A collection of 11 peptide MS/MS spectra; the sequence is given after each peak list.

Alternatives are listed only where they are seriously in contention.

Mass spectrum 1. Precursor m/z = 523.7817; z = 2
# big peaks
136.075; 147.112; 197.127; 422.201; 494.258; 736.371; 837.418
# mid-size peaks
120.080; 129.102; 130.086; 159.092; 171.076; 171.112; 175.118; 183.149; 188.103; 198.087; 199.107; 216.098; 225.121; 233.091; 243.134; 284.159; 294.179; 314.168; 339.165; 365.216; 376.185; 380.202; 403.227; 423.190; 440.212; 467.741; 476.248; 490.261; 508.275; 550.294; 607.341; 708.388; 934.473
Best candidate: [Gln->pyro-Glu]-QLNTIEAFK (0.99)
Source protein: ATP synthase subunit d, mitochondrial (DASC09_022570, A0AAV5QJF3)
Ion assignments: y1+ +K 147.112; y2+ +F 294.179; y3+ +A 365.216; y4+ +E 494.258; y5+ +I 607.341; y6+ +T 708.388; b2+ +[Gln->pyro-Glu]-QL 225.121; b3+ +N 339.165; b4+ +T 440.212; y1-H2O+ 129.102; y1-NH3+ 130.086; y4-H2O+ 476.248; b4-H2O+ 422.201; b4-NH3+ 423.190; a2+ 197.127; int NT-CO 188.103; int NT-H2O 198.087; int NT 216.098; int IE 243.134; int IEA 314.168; Imm-F 120.080

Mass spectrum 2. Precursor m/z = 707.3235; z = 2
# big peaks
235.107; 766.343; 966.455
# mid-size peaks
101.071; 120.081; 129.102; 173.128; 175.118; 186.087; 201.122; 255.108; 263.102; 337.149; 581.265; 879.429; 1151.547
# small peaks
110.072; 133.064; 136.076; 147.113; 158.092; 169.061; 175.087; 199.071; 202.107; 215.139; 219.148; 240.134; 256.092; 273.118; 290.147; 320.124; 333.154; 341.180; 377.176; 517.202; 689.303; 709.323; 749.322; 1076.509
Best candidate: DFGQSIGQGFSDR (0.99)
Source protein: Anp1 protein (DASC09_046970, A0AAV5QSJ7)
Ion assignments: y1+ +R 175.118; y2+ +D 290.147; y3+ +S 377.176; y5+ +GF 581.265; y6+ +Q 709.323; y7+ +G 766.343; y8+ +I 879.429; y9+ +S 966.455; y11+ +GQ 1151.547; b2+ +DF 263.102; b3+ +G 320.124; y1-NH3+ 158.092; y2-NH3+ 273.118; y7-NH3+ 749.322; y10-H2O+ 1076.509; b5-H2O+ 517.202; a2+ 235.107; int SI-CO 173.128; int GQ 186.087; int SI 201.122; int FGQ 333.154; Imm-Q 101.071; Imm-F 120.081

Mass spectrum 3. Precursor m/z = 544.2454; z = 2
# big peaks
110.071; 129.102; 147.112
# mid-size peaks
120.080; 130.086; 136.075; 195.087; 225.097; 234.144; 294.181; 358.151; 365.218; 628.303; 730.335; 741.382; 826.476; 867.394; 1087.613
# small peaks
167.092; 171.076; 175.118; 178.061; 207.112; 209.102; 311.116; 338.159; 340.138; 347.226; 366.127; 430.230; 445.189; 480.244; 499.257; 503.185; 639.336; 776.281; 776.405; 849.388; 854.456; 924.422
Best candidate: YGHSYDAFK (0.99)
Source protein: Translation initiation factor eIF2 subunit alpha (DASC09_025790, A0AAV5QKV1)
Ion assignments: y1+ +K 147.112; y2+ +F 294.181; y3+ +A 365.218; y4+ +D 480.244; y6+ +SY 730.335; y7+ +H 867.394; y8+ +G 924.422; b3+ +YGH 358.151; b4+ +S 445.189; y1-H2O+ 129.102; y1-NH3+ 130.086; y7-H2O+ 849.388; b3-H2O+ 340.138; int GH-CO 167.092; int GH 195.087; int HS 225.097; int SYD 366.127; int HSYD 503.185; Imm-H 110.071; Imm-F 120.080; Imm-Y 136.075

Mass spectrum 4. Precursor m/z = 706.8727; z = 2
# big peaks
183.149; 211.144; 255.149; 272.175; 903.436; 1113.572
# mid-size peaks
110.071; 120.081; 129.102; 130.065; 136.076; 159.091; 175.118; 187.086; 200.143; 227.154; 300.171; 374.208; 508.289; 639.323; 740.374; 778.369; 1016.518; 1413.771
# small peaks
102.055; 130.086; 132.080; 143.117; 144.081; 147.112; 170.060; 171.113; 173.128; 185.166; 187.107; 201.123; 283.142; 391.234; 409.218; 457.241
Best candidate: WLPLYTMVSFR (0.99)
Source protein: Kynurenine 3-monooxygenase (BNA4, A0AAV5QUL6)
Ion assignments: y1+ +R 175.118; y3+ +SF 409.218; y4+ +V 508.289; y5+ +M 639.323; y6+ +T 740.374; y7+ +Y 903.436; y8+ +L 1016.518; y9+ +P 1113.572; b2+ +WL 300.171; a2+ 272.175; int LP-CO 183.149; int VS 187.107; int LP 211.144; int PLY 374.208; Imm-F 120.081; Imm-Y 136.076; Imm-W 159.091

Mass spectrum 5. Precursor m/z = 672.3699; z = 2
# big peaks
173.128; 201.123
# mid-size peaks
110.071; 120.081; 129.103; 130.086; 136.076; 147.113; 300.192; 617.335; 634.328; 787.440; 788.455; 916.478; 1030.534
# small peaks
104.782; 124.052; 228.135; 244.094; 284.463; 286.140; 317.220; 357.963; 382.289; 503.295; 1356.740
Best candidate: SIINEGINWGIK (0.99)
Source protein: Tcb3 protein (DASC09_060740, A0AAV5QX88)
Ion assignments: y1+ +K 147.113; y3+ +GI 317.220; y4+ +W 503.295; y5+ +N 617.335; y7+ +GI 787.440; y8+ +E 916.478; y9+ +N 1030.534; b2+ +SI 201.123; y1-H2O+ 129.103; y1-NH3+ 130.086; y3-NH3+ 300.192; a2+ 173.128; int IN 228.135; int NE 244.094

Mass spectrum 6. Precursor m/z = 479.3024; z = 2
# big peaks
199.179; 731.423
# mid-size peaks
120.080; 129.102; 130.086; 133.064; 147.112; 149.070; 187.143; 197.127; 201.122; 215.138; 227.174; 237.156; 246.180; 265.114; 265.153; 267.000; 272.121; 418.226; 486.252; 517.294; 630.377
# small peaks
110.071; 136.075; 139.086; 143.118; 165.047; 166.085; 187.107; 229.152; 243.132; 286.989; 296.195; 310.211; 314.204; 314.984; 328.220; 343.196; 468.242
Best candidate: LITLVGDVK (0.99)
Source protein: Ribose-phosphate pyrophosphokinase 1 (DASC09_026710, A0AAV5QL11)
Ion assignments: y1+ +K 147.112; y2+ +V 246.180; y4+ +GD 418.226; y5+ +V 517.294; y6+ +L 630.377; y7+ +T 731.423; b2+ +LI 227.174; b3+ +T 328.220; y1-H2O+ 129.102; y1-NH3+ 130.086; y2-NH3+ 229.152; y3-H2O+ 343.196; b3-H2O+ 310.211; a2+ 199.179; int IT-CO 187.143; int IT-H2O 197.127; int IT 215.138; int VGD 272.121; int TLV-H2O 296.195; int TLV 314.204

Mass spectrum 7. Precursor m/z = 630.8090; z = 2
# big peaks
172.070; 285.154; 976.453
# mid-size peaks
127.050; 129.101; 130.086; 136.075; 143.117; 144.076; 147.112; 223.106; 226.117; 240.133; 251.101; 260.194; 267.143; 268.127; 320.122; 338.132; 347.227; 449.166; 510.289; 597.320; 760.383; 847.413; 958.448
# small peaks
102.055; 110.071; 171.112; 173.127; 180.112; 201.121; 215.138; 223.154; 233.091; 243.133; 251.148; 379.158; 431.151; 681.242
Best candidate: NGLESYSYSLK (0.99)
Source protein: Hsp70 family chaperone (DASC09_012550, A0AAV5QHI8)
Ion assignments: y1+ +K 147.112; y2+ +L 260.194; y3+ +S 347.227; y4+ +Y 510.289; y5+ +S 597.320; y6+ +Y 760.383; y7+ +S 847.413; y8+ +E 976.453; b2+ +NG 172.070; b3+ +L 285.154; y1-H2O+ 129.101; y1-NH3+ 130.086; y8-H2O+ 958.448; b3-H2O+ 267.143; b3-NH3+ 268.127; a2+ 144.076; int GL-CO 143.117; int GL 171.112; int SL-CO 173.127; int SL 201.121; int LE-CO 215.138; int SY-CO 223.106; int SY-H2O 233.091; int LE 243.133; int SY 251.101; int SYS-H2O 320.122; int SYS 338.132; Imm-E 102.055; Imm-Y 136.075

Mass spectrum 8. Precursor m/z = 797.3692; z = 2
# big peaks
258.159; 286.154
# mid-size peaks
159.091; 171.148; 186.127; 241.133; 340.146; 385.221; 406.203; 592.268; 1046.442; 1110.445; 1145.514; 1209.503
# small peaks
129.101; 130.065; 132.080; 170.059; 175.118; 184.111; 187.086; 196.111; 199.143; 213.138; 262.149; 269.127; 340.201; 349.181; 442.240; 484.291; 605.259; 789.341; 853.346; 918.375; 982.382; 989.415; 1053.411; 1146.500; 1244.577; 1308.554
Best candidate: WVVVGAENM[Oxidation]GEGSSR (0.99)
Source protein: Aconitate hydratase, mitochondrial (DASC09_030410, A0AAV5QMB7)
Ion assignments: y1+ +R 175.118; y2+ +S 262.149; y3+ +S 349.181; y4+ +G 406.203; y6+ +GE 592.268; y8+ +NM[Oxidation] 853.346; y9+ +E 982.382; y10+ +A 1053.411; y11+ +G 1110.445; y12+ +V 1209.503; y12++ 605.259; b2+ +WV 286.154; b3+ +V 385.221; b4+ +V 484.291; y8-CH4SO+ 789.341; y11-CH4SO+ 1046.442; y12-CH4SO+ 1145.514; y13-CH4SO+ 1244.577; a2+ 258.159; int VV-CO 171.148; int VV 199.143; Imm-W 159.091

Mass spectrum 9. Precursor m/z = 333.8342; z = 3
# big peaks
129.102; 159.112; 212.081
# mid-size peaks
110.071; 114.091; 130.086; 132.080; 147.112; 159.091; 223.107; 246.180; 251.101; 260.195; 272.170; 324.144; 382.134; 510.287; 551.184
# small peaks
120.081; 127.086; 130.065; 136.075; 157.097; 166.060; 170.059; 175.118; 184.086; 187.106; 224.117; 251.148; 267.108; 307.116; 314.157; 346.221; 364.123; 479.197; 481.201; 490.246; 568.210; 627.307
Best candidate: SVWHEDVK (0.99)
Source protein: Metalloendopeptidase (DASC09_060190, A0AAV5QUP5)
Ion assignments: y1+ +K 147.112; y2+ +V 246.180; y4+ +ED 490.246; y5+ +H 627.307; y5++ 314.157; b2+ +SV 187.106; y1-H2O+ 129.102; y1-NH3+ 130.086; a2+ 159.112; int HE 267.108; int WH 324.144; int HED-H2O 364.123; int HED 382.134; int HEDV 481.201; int WHED 568.210; Imm-H 110.071; Imm-W 159.091

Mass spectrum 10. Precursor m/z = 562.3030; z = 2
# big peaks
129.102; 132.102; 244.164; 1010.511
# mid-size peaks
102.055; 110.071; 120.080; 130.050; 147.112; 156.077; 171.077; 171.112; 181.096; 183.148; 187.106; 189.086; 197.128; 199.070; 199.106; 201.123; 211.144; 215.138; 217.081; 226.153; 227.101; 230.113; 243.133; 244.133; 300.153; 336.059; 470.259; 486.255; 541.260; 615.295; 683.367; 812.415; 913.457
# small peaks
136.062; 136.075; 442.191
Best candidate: LPTENVPEPK (0.99)
Source protein: 60S ribosomal protein L20 (DASC09_049440, A0AAV5QSZ6)
Ion assignments: y1+ +K 147.112; y2+ +P 244.164; y4+ +PE 470.259; y6+ +NV 683.367; y7+ +E 812.415; y8+ +T 913.457; y9+ +P 1010.511; b2+ +LP 211.144; y1-H2O+ 129.102; y2-H2O+ 226.153; a2+ 183.148; int PTEN 442.191; int PTENV 541.260; Imm-E 102.055

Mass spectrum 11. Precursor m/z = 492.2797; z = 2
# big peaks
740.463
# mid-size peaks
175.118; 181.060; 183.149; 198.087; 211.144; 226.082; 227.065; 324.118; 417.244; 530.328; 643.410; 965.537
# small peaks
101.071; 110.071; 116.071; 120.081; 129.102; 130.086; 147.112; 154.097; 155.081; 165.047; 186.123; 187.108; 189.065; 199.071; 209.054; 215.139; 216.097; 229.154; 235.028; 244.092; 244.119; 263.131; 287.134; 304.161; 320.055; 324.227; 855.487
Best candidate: QDPLIIER (0.99)
Source protein: Cell division control protein 42 (DASC09_057200, A0AAV5QUJ6)
Ion assignments: y1+ +R 175.118; y2+ +E 304.161; y3+ +I 417.244; y4+ +I 530.328; y5+ +L 643.410; y6+ +P 740.463; y7+ +D 855.487; b2+ +QD 244.092; y2-NH3+ 287.134; b2-H2O+ 226.082; b2-NH3+ 227.065; b3-NH3+ 324.118; a1+ 101.071; a2+ 216.097; int PL-CO 183.149; int PL 211.144; int PLI 324.227

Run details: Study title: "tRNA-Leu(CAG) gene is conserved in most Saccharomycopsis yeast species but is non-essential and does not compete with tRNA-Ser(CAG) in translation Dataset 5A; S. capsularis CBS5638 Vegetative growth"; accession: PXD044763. Species sampled: Saccharomycopsis capsularis. Digestion protease: trypsin. The measurements were made on Q Exactive. Fragment m/z values are singly charged equivalents where a charge could be assigned, and as recorded otherwise.